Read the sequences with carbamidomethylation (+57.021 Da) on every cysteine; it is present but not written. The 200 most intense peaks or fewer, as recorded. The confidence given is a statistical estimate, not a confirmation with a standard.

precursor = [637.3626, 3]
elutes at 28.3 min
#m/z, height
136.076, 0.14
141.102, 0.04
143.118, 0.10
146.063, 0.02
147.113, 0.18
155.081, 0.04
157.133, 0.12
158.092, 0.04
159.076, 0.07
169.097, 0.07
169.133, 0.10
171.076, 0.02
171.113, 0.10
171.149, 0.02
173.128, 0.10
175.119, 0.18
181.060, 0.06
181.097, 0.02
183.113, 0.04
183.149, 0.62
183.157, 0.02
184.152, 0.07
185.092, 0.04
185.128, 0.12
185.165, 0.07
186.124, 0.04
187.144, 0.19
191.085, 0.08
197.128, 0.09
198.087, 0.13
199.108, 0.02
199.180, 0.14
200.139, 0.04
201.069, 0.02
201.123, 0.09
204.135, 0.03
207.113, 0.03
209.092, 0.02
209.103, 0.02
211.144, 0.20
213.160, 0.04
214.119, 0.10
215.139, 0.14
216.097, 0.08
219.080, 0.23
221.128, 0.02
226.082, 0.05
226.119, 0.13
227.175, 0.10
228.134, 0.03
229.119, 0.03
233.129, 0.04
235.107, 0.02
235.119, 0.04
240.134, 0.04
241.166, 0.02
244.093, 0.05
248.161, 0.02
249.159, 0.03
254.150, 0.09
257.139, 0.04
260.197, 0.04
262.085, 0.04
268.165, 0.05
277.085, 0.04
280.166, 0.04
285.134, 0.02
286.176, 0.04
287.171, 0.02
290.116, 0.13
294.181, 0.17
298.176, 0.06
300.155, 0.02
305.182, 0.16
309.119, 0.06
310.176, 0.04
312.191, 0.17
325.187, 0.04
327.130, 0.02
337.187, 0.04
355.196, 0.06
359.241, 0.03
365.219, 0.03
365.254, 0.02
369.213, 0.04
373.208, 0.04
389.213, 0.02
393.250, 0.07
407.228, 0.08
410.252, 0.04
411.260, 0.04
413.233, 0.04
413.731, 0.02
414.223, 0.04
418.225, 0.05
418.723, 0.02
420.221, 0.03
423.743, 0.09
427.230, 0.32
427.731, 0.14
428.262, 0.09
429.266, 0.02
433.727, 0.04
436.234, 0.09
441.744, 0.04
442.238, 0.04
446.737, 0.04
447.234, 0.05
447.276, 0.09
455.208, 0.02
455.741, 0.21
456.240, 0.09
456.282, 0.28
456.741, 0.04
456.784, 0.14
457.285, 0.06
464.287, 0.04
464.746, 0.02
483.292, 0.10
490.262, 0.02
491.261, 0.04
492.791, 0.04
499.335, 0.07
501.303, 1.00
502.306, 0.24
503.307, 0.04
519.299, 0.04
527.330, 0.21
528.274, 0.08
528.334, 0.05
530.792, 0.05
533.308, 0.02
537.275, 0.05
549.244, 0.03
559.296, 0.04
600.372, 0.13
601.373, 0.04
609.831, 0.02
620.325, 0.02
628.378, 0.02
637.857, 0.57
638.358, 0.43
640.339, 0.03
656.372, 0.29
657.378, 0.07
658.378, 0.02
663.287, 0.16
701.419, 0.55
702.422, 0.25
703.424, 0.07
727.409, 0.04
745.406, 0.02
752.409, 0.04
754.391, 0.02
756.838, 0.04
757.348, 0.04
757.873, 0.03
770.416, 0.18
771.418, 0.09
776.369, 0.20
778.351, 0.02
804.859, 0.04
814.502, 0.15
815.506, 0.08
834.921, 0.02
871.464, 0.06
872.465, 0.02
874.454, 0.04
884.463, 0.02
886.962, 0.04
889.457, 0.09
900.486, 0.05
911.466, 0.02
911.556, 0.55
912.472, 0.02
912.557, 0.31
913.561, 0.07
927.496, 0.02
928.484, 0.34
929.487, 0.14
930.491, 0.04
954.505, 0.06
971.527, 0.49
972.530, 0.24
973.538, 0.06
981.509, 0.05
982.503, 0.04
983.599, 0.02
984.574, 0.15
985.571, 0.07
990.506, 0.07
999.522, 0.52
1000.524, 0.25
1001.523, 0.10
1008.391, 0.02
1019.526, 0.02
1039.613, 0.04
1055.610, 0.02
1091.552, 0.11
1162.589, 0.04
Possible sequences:
- RGLTVENTGAPITVPVGTK: near certain, 99%
Precursor mass error: +1.4 ppm
Share of listed intensity explained: 66%
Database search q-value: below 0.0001
From protein: ATP synthase subunit beta (atpD, B6EHG4)
Neutral mass: 1909.066 Da
Marked peaks: 141.102: AP-CO internal, 143.118: GL-CO internal, 147.113: y1, 159.076: TG internal, 169.097: AP internal, 169.133: VP-CO internal, 171.113: GL internal, 173.128: TV-CO internal, 183.113: TV-H2O internal, 183.149: PI-CO internal, 184.152: PI-CO internal isotope, 187.144: LT-CO internal, 197.128: VP internal, 198.087: NT-H2O internal, 201.123: TV internal, 211.144: PI internal, 215.139: LT internal, 216.097: NT internal, 226.082: EN-H2O internal, 226.119: GAP internal, 229.119: VE internal, 244.093: EN internal, 248.161: y2, 254.150: PVG internal, 280.166: TVP-H2O internal, 287.171: y3-H2O, 294.181: PIT-H2O internal, 298.176: TVP internal, 305.182: y3, 312.191: PIT internal, 355.196: PVGT internal, 410.252: b4-H2O, 411.260: PITV internal, 427.230: b8-H2O++, 427.731: b8-H2O++ isotope, 428.262: b4, 429.266: b4 isotope, 436.234: b8++, 447.276: y9-H2O++, 455.741: b9-H2O++, 456.240: b9-H2O++ isotope, 456.282: y9++, 456.741: b9-H2O++ 2nd isotope, 456.784: y9++ isotope, 457.285: y9++ 2nd isotope, 464.746: b9++, 483.292: y5-H2O, 491.261: b10-H2O++, 499.335: a5, 501.303: y5, 502.306: y5 isotope, 503.307: y5 2nd isotope, 527.330: b5, 528.334: b5 isotope, 600.372: y6, 601.373: y6 isotope, 628.378: a6, 656.372: b6, 657.378: b6 isotope, 658.378: b6 2nd isotope, 701.419: y7, 702.422: y7 isotope, 703.424: y7 2nd isotope, 745.406: b15-NH3++, 752.409: b7-H2O, 770.416: b7, 771.418: b7 isotope, 814.502: y8, 815.506: y8 isotope, 871.464: b8, 872.465: b8 isotope, 900.486: a9, 911.466: b9-NH3, 911.556: y9, 912.472: b9-NH3 isotope, 912.557: y9 isotope, 913.561: y9 2nd isotope, 928.484: b9, 929.487: b9 isotope, 930.491: b9 2nd isotope, 971.527: a10, 972.530: a10 isotope, 973.538: a10 2nd isotope, 981.509: b10-H2O, 999.522: b10, 1000.524: b10 isotope, 1001.523: b10 2nd isotope, 1039.613: y11
Apparently also in the isolation window: IATTLINNMER, charge 2, m/z 638.34; its peaks: 175.119: y1, 185.128: b2, 286.176: b3, 549.244: y4, 663.287: y5, 776.369: y6, 889.457: y7, 990.506: y8, 1091.552: y9, 1162.589: y10

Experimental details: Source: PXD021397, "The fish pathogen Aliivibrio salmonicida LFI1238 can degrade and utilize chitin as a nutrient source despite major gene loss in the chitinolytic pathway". Sampled organism(s): Aliivibrio salmonicida LFI1238. Recorded for this sample: strain: LFI1238; medium: minimal medium with 1% beta-chitin as sole carbon source; time: mid-exponential phase. The enzyme used for digestion was trypsin. MS2 spectra: HCD, acquired on Q Exactive.